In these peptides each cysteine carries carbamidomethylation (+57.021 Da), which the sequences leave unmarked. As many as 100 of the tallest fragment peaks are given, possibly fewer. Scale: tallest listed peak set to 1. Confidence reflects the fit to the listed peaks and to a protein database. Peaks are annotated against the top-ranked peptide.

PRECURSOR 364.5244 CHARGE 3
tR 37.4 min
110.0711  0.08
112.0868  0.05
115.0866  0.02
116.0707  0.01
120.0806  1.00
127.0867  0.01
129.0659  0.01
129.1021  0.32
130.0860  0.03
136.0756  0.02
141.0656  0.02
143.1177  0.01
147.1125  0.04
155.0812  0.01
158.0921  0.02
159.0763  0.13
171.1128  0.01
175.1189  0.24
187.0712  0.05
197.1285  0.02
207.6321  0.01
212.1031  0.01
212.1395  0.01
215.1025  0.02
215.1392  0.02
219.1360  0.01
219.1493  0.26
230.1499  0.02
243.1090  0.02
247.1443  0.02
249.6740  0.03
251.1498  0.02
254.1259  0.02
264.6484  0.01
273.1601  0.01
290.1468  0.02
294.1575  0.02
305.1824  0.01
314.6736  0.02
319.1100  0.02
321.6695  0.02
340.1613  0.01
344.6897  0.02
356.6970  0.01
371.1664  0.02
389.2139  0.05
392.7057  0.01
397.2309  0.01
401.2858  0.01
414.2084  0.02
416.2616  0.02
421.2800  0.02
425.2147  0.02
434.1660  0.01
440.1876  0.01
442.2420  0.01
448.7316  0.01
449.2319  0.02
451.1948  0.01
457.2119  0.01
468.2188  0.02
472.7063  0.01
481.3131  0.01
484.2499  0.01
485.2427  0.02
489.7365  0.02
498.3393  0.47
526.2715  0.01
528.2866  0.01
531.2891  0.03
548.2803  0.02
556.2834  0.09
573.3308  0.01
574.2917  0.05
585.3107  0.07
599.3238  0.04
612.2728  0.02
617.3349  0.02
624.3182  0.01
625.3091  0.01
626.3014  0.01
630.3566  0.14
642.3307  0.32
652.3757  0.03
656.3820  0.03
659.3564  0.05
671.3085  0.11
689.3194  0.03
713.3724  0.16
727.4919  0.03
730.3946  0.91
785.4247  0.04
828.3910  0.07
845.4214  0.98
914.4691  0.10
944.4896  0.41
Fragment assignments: 112.0868 -> immonium R-17; 120.0806 -> immonium F; 129.0659 -> AG internal; 158.0921 -> y1-17; 159.0763 -> DA-28 internal; 175.1189 -> y1; 187.0712 -> DA internal; 215.1025 -> VD internal; 219.1493 -> a2; 247.1443 -> b2; 264.6484 -> y4-17^2+; 273.1601 -> y4^2+; 290.1468 -> y2; 321.6695 -> y6-17^2+; 356.6970 -> y7-18^2+; 389.2139 -> y3; 392.7057 -> b8-18^2+; 414.2084 -> y8-18^2+; 528.2866 -> y4-17; 585.3107 -> y5-17; 642.3307 -> y6-17; 659.3564 -> y6; 713.3724 -> y7-17; 730.3946 -> y7; 828.3910 -> y8-17; 845.4214 -> y8; 944.4896 -> y9
Best match: FVDAGGRVDR
Match confidence: secure
Precursor mass error: -0.5 ppm | Bonds covered: 8 of 9 | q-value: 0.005 | Observed mass: 1090.551 Da | Residues whose order the peaks leave open: none

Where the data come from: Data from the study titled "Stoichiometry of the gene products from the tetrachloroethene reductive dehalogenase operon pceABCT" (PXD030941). Proteolysis was carried out with trypsin. The instrument was Orbitrap Exploris 480.